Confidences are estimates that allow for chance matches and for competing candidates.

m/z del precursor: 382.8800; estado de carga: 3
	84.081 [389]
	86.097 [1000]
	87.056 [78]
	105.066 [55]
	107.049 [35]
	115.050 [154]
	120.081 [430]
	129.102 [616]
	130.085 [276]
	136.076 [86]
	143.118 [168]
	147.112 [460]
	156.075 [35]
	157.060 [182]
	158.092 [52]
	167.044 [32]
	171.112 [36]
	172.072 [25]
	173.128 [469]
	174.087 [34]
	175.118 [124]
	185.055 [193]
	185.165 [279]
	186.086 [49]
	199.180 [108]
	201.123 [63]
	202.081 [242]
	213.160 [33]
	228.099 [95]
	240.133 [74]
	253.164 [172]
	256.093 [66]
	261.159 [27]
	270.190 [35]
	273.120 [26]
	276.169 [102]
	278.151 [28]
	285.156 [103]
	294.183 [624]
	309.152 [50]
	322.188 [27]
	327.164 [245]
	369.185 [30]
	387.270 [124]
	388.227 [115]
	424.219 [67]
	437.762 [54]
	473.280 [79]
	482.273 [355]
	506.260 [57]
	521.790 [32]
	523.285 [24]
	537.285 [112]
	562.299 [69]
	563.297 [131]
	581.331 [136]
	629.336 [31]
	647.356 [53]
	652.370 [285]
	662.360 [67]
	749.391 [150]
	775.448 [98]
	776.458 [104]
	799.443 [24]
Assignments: 147.112 = y1; 294.183 = y2; 506.260 = y4; 662.360 = y5; 775.448 = y6; 388.227 = y6++; 437.762 = y7++; 473.280 = y8++; 202.081 = b2; 273.120 = b3; 129.102 = y1-H2O; 130.085 = y1-NH3; 276.169 = y2-H2O; 521.790 = y9-NH3++; 185.055 = b2-NH3; 256.093 = b3-NH3; 174.087 = a2; 143.118 = internal AV-CO; 158.092 = internal NA-CO; 171.112 = internal AV; 185.165 = internal VI-CO; 186.086 = internal NA; 213.160 = internal VI; 285.156 = internal NAV; 482.273 = internal IRPD; 84.081 = Imm-K-NH3; 86.097 = Imm-L/I; 87.056 = Imm-N; 120.081 = Imm-F
Ranking: {"SNAVIRPDFK": "99%"}
Modifications: none; Formula: C51H83N15O15; Precursor error: -1.0 ppm; Matched intensity: 64%; Bonds covered: 7 of 9; Protein match: Vesicular-fusion protein SEC18 (SEC18, P18759); Location: 226-235; Observed mass: 1145.618 Da; Order taken from the database: S1-N2, P7-D8

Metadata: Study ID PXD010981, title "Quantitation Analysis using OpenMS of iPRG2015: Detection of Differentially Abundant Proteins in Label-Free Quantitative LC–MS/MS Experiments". The sample was taken from Saccharomyces cerevisiae. Proteins were proteolysed with trypsin. The spectra come from Q Exactive, and fragmentation was by HCD.